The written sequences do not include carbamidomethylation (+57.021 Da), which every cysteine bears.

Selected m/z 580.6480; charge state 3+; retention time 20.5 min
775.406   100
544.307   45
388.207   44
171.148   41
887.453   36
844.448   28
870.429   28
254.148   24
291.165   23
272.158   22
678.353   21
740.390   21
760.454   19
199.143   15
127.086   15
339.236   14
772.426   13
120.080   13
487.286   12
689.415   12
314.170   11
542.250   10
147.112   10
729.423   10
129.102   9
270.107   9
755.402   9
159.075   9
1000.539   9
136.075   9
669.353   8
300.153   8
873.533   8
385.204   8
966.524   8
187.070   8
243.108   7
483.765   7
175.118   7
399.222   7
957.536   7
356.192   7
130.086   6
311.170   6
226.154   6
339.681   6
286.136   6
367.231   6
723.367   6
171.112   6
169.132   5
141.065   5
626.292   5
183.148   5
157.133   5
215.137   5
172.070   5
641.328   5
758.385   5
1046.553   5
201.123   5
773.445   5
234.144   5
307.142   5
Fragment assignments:
mz,ion
147.112,y1
234.144,y2
291.165,y3
487.286,y5
544.307,y6
772.426,y8
887.453,y9
1000.539,y10
199.143,b2
314.170,b3
385.204,b4
669.353,b7
740.390,b8
129.102,y1-H2O
130.086,y1-NH3
755.402,y8-NH3
870.429,y9-NH3
723.367,b8-NH3
171.148,a2
243.108,internal-GNA
254.148,internal-GPV
286.136,internal-VDA
300.153,internal-DAL
311.170,internal-GPVG
356.192,internal-ALGN
399.222,internal-VDAL
Sequence: VVDALGNAIDGK(carb)GPVGSK
Match confidence: 90%
Other candidates: none in contention
Modifications: carbamylation on K12
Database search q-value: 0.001
Protein's organism: Canis lupus
Observed mass: 1738.922 Da
Order not fixed by the main ion series: L5-N7, G11-K12, P14-V15

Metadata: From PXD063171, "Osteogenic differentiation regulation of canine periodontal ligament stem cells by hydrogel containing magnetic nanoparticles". The analysed material came from Canis lupus lupus. Recorded for this sample: material: periodontal ligament stem cells. Enzyme: trypsin. Measurements were performed with Q Exactive as the instrument.